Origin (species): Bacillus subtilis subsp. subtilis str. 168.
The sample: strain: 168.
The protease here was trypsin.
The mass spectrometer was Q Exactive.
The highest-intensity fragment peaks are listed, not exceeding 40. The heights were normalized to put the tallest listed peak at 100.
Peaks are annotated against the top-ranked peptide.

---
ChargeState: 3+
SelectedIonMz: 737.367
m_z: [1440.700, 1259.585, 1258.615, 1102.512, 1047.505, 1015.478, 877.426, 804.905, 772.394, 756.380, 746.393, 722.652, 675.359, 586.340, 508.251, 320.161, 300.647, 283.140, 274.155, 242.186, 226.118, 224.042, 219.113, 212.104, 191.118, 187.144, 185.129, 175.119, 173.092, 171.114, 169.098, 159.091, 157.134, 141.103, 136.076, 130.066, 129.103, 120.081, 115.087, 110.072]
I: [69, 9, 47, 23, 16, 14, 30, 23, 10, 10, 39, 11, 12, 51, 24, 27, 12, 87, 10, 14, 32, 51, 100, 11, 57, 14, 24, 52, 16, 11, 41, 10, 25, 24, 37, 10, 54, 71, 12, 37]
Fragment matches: imm. F at 120.081 | int. PA-CO at 141.103 | int. PA at 169.098 | int. AT at 173.092 | y1 at 175.119 | a2 at 191.118 | int. NP at 212.104 | b2 at 219.113 | int. PQ at 226.118 | int. PAN at 283.140 | b3 at 320.161 | y9++ at 508.251 | y14++ at 756.380 | y7 at 772.394 | y15++ at 804.905 | y9 at 1015.478 | y10 at 1102.512 | y13 at 1440.700
Match: FATPANPAPQLSENGEPGKER
P(correct): 99%
Theoretical neutral mass: 2209.0764 Da
Bonds covered: 9 of 20
Organism: Bacillus subtilis